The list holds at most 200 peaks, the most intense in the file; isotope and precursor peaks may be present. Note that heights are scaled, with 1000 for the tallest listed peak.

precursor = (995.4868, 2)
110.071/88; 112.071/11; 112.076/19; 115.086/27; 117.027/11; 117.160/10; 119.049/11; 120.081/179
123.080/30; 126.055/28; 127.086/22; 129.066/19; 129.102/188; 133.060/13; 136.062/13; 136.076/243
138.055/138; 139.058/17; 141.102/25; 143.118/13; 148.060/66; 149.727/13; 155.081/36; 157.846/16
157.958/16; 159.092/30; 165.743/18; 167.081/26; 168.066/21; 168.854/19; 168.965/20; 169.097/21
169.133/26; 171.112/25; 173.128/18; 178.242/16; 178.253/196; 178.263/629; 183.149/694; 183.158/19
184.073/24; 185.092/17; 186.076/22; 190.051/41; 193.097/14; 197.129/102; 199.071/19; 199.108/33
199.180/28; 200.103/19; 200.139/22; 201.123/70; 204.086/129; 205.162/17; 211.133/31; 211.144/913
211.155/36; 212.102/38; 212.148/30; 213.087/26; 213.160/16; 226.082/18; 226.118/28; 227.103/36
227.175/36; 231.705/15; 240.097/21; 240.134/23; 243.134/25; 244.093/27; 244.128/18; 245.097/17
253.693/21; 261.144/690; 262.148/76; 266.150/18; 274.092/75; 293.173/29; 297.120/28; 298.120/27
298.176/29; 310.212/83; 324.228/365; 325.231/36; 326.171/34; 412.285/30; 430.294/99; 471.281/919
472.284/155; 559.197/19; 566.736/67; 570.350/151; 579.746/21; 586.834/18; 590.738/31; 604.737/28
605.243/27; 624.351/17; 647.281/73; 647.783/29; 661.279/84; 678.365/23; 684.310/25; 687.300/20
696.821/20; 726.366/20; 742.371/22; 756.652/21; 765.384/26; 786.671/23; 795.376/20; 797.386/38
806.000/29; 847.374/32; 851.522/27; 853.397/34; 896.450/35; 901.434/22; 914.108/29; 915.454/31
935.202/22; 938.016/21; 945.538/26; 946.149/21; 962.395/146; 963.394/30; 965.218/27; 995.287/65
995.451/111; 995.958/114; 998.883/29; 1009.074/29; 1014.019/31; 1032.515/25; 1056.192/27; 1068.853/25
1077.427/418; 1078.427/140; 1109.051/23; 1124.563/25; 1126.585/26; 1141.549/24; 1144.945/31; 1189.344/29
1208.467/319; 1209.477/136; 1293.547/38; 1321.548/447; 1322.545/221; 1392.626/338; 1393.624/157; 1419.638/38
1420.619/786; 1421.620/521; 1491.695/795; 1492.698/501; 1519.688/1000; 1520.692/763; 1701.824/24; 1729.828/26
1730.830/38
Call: SGGYYRYDDMLVVPIIE (near certain)
Modified residues: none
Formula: C91H136N20O28S
Calculated mass: 1988.9554 Da
Share of listed intensity explained: 72%
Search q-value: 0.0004
Protein: Methylthioribulose-1-phosphate dehydratase (APIP, Q96GX9)
Order taken from the database: S1-R6, P14-I15
Peak annotations: 148.060: y(1); 261.144: y(2); 471.281: y(4); 570.350: y(5); 684.310: b(6); 847.374: b(7); 962.395: b(8); 1077.427: b(9); 1208.467: b(10); 604.737: b(10)^2; 1321.548: b(11); 661.279: b(11)^2; 1420.619: b(12); 1519.688: b(13); 1729.828: b(15); 243.134: y(2)-H2O; 184.073: b(3)-H2O; 1392.626: a(12); 1491.695: a(13); 1701.824: a(15); 169.133: int(VP-CO); 183.149: int(PI-CO); 197.129: int(VP); 199.180: int(II-CO); 211.144: int(PI); 213.160: int(LV); 227.175: int(II); 310.212: int(VPI); 324.228: int(PII); 136.076: imm(Y); 212.148: int(PI) 13C; 262.148: y(2) 13C; 325.231: int(PII) 13C; 472.284: y(4) 13C; 605.243: b(10)^2 13C; 963.394: b(8) 13C; 1078.427: b(9) 13C; 1209.477: b(10) 13C; 1322.545: b(11) 13C; 1393.624: a(12) 13C; 1421.620: b(12) 13C; 1492.698: a(13) 13C; 1520.692: b(13) 13C; 1730.830: b(15) 13C

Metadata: Species: Homo sapiens. The peptides were measured without protease digestion. MS/MS on Orbitrap Fusion Lumos, fragmentation by HCD.